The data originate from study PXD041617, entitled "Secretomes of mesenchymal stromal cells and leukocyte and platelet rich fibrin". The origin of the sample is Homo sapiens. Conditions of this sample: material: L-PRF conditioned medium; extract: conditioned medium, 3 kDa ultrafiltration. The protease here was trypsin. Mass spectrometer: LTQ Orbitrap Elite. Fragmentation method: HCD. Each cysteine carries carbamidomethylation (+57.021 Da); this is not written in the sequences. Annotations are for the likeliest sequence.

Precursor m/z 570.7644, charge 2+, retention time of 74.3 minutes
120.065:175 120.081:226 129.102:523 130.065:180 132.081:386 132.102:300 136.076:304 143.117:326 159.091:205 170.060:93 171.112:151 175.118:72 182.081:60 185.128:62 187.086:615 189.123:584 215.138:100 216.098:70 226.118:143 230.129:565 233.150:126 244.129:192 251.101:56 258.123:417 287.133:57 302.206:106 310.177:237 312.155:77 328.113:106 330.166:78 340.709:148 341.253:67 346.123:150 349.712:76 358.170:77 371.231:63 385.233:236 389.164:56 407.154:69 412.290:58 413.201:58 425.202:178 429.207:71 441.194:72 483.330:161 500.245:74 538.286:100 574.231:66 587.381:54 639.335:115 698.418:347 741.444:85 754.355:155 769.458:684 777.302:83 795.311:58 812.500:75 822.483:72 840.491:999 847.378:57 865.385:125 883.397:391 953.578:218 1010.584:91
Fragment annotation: 182.081 [y_1], 310.177 [y_2], 425.202 [y_3], 538.286 [y_4], 639.335 [y_5], 754.355 [y_6], 883.397 [y_7], 258.123 [b_2], 865.385 [y_7-H2O], 230.129 [a_2], 312.155 [internal-DTL-H2O], 328.113 [internal-EDT-H2O], 330.166 [internal-DTL], 346.123 [internal-EDT], 136.076 [imm. Y], 159.091 [imm. W]
Potential peptides:
* AWEDTLDKY (0.99)
Modified residues: none; Monoisotopic mass: 1139.5135 Da; Error: +0.7 ppm; Matched intensity: 27%; Bond coverage: 7 of 8; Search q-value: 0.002; Precursor neutral mass: 1139.514 Da; Termini: one end was not made by the enzyme